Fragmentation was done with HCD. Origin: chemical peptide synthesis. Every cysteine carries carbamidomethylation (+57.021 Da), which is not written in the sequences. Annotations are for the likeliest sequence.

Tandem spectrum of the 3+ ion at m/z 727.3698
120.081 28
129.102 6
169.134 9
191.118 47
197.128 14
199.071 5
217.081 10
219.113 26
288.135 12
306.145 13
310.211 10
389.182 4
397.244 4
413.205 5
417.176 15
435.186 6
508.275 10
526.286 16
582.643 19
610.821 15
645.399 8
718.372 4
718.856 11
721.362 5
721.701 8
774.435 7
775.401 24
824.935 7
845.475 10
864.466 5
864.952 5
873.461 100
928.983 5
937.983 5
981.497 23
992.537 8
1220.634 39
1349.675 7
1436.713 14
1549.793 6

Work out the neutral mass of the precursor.
2179.088 Da [(m/z − 1.00728) × 3].

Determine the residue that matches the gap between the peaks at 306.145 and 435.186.
Gap of 129.041 observed, consistent with residue mass 129.043 for glutamate (E).

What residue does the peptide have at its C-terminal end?
That is lysine (K).

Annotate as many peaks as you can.
ion	m/z
F immonium	120.08
y(1)-H2O	129.10
PV-CO internal	169.13
a(2)	191.12
PV internal	197.13
SE-H2O internal	199.07
SE internal	217.08
b(2)	219.11
b(3)-H2O	288.14
b(3)	306.15
PVL internal	310.21
PVLS internal	397.24
SEPV internal	413.21
b(4)-H2O	417.18
b(4)	435.19
PVLSE internal	526.29
y(11)^2	610.82
y(6)	645.40
y(13)^2	718.86
precursor-H2O^3	721.36
precursor-NH3^3	721.70
y(7)	774.44
y(14)^2	775.40
y(15)^2	824.94
y(8)	845.48
y(16)-NH3^2	864.95
y(16)^2	873.46
y(17)-H2O^2	928.98
y(17)^2	937.98
y(18)^2	981.50
y(9)	992.54
y(11)	1220.63
y(12)	1349.68
y(13)	1436.71
y(14)	1549.79

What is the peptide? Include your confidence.
AFSEPVLSEPMFAEGEIKAK 99%

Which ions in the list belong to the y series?
y6, y7, y8, y9, y11, y12, y13, y14, y15, y16, y17 and y18.

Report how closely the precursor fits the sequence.
Error +0.2 ppm vs. calculated m/z 727.3696.

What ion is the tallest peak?
m/z 873.461 = y(16)^2; the last 16 residues (PVLSEPMFAEGEIKAK), charge 2+.